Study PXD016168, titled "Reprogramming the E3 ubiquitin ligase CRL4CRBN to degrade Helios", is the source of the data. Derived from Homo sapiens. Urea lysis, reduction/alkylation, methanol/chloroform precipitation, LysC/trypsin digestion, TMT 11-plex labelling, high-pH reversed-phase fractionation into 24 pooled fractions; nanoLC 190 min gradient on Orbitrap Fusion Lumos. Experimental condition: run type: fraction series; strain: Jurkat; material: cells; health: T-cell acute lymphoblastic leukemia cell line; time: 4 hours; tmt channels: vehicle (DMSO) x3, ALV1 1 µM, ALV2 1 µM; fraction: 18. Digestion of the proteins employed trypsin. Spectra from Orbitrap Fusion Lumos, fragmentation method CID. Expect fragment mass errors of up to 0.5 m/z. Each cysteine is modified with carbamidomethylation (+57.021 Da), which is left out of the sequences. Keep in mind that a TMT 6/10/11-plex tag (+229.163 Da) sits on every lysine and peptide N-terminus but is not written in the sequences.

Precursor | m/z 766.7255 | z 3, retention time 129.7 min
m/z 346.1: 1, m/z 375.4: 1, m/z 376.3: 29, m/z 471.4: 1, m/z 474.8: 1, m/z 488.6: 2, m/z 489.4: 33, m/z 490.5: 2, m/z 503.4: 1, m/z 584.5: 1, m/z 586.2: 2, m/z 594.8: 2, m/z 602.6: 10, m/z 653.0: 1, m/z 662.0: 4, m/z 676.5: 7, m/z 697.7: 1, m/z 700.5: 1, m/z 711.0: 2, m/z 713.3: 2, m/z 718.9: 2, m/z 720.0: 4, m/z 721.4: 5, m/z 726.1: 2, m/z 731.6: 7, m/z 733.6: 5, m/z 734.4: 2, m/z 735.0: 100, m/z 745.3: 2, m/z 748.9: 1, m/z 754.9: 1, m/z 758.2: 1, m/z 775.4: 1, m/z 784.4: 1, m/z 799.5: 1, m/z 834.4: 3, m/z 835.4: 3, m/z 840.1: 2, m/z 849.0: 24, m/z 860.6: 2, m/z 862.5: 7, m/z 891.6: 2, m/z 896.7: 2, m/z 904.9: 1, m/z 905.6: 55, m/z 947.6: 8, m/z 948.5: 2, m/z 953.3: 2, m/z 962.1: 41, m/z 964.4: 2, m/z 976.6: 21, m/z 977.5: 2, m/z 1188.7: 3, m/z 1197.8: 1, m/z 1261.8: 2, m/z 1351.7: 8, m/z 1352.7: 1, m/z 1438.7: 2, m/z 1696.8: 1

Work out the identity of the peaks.
376.3 y1
489.4 y2
602.6 y3
731.6 y4
662.0 y9^2
733.6 b5
862.5 b6
976.6 b7
1188.7 b9
594.8 b9^2
1351.7 b10
676.5 b10^2
1438.7 b11
720.0 b11^2
1696.8 b13
849.0 b13^2
905.6 b14^2
962.1 b15^2
840.1 b13-H2O^2
896.7 b14-H2O^2
953.3 b15-H2O^2
834.4 a6
490.5 y2 iso1
734.4 b5 iso1
977.5 b7 iso1
1352.7 b10 iso1

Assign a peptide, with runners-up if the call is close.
{"ASMDVENPDYSEEILK": "99%"}